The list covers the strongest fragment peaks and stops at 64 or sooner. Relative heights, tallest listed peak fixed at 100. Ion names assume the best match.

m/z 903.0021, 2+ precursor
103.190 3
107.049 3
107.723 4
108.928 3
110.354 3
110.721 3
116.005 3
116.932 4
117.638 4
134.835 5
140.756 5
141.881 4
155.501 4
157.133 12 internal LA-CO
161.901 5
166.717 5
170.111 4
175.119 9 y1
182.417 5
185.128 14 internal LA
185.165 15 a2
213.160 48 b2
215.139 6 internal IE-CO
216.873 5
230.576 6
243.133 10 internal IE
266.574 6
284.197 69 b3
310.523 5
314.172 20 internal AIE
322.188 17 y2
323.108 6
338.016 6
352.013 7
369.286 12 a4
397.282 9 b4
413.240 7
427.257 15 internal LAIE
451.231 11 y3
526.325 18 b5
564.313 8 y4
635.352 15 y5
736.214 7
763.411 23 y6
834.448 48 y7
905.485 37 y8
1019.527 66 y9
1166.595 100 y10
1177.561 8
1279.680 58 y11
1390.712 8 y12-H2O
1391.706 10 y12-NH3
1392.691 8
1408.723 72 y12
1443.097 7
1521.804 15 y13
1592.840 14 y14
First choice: VLAIELFNAAQALEFR
Confidence in the match: 0.99
Monoisotopic mass: 1803.9883 Da
Precursor mass error: +0.7 ppm
Explained intensity: 84%
Neutral mass: 1803.990 Da

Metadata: The sample under study is from Prevotella intermedia ATCC 25611 = DSM 20706. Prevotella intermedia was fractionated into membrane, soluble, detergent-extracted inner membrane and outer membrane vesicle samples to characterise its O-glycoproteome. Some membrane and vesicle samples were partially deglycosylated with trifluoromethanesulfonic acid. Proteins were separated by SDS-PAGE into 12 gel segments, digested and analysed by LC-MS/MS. Conditions of this sample: strain: ATCC 25611. Proteolysis: trypsin. The data come from Orbitrap Fusion Lumos.